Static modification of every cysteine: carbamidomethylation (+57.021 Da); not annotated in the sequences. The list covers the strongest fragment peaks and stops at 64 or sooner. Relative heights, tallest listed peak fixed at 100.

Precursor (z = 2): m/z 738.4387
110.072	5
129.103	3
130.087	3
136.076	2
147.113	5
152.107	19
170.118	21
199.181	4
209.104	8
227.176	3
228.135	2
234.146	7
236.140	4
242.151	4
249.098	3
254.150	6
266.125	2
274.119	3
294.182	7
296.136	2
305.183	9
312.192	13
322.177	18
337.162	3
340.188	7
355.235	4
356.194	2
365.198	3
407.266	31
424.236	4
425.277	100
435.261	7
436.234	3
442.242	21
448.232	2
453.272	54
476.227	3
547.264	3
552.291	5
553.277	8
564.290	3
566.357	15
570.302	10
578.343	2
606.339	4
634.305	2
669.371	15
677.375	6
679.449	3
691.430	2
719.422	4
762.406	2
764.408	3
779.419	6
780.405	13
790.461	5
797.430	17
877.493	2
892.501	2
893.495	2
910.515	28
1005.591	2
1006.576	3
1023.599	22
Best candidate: unknown
Neutral mass: 1474.863 Da

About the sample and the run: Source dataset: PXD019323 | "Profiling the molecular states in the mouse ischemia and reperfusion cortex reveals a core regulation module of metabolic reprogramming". Source species: Mus musculus. The digesting enzyme was trypsin. Fragment spectra were generated by HCD and measured on Q Exactive Plus.